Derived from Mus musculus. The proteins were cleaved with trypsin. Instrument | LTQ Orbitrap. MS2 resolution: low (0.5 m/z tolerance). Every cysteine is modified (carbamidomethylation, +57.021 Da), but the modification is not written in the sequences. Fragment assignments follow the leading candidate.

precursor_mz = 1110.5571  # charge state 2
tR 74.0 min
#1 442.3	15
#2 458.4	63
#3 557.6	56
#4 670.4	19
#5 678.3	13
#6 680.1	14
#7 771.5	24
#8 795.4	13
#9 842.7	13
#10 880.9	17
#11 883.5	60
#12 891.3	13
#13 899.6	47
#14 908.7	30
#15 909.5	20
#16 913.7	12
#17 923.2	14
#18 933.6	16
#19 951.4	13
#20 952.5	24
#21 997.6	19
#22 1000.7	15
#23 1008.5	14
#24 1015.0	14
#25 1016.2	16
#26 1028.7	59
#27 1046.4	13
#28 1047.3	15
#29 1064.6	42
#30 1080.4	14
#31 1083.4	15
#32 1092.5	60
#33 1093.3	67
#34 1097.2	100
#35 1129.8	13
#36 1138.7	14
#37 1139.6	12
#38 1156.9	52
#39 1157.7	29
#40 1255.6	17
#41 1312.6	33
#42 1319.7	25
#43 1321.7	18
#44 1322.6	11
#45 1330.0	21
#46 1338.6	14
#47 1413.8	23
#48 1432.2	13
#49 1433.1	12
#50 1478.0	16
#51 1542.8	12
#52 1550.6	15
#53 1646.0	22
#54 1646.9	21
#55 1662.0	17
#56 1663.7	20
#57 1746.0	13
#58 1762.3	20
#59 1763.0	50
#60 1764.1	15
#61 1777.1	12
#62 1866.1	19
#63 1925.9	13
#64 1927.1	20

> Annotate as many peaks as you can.
458.4 = y4 | 557.6 = y5 +V | 670.4 = y6 +L | 771.5 = y7 +T | 842.7 = y8 +A | 899.6 = y9 +G | 1028.7 = y10 +E | 1156.9 = y11 +Q | 1255.6 = y12 +V | 1312.6 = y13 +G | 1413.8 = y14 +T | 1542.8 = y15 +E | 1866.1 = y17 +YC | 933.6 = y17^2+ | 997.6 = y18^2+ +Q | 678.3 = b5 | 908.7 = b7 +ET | 1064.6 = b9 +GV | 1321.7 = b11 +QE | 1663.7 = b15 | 1763.0 = b16 +V | 1925.9 = b17 +Y | 1138.7 = y11-H2O | 1046.4 = b9-H2O | 1646.0 = b15-H2O | 1746.0 = b16-NH3 | 909.5 = b7 isotope | 1139.6 = y11-H2O isotope | 1157.7 = y11 isotope | 1322.6 = b11 isotope | 1764.1 = b16 isotope

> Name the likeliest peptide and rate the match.
LLQYCETGVQEGATLVYGGR[+6.0201]
Reliability: 99%